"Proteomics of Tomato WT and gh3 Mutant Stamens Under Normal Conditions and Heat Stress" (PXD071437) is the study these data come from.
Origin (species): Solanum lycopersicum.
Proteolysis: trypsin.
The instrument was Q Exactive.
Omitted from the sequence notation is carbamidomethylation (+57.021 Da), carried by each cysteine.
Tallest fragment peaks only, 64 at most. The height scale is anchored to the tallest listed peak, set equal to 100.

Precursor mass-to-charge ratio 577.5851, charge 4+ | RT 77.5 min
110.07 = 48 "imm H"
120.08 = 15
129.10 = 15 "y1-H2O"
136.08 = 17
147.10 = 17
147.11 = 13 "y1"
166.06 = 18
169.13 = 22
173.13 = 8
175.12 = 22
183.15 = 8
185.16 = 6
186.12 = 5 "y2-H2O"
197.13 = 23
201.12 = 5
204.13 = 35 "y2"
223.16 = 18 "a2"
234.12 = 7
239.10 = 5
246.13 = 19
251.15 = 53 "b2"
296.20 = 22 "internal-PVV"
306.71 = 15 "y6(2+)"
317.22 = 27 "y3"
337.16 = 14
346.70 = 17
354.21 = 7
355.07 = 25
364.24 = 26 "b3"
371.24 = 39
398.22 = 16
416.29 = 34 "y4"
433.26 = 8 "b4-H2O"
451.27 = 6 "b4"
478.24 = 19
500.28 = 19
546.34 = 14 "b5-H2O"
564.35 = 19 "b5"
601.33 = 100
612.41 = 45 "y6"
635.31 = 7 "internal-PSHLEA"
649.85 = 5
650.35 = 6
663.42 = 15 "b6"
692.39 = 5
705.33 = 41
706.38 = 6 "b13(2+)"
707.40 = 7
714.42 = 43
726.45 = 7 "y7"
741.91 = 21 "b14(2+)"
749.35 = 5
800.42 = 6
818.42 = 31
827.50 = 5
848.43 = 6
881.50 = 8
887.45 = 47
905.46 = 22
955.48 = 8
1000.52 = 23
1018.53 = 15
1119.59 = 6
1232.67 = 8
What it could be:
* IHLSLVANPSHLEAVNPVVIGK [0.99]
Modified residues: none
Elemental formula: C105H175N29O29
Calculated monoisotopic mass: 2306.3111 Da
Matched intensity: 38%
Precursor neutral mass: 2306.311 Da
Residues the ladder does not order: I1-H2, A7-E13, P17-V18
Probable co-eluting peptide: IFHYGSISLITEPVR (3+), giving 175.12 y1, 371.24 y3, 398.22 b3, 500.28 y4, 601.33 y5, 705.33 b6, 714.42 y6, 818.42 b7, 827.50 y7, 905.46 b8, 1232.67 b11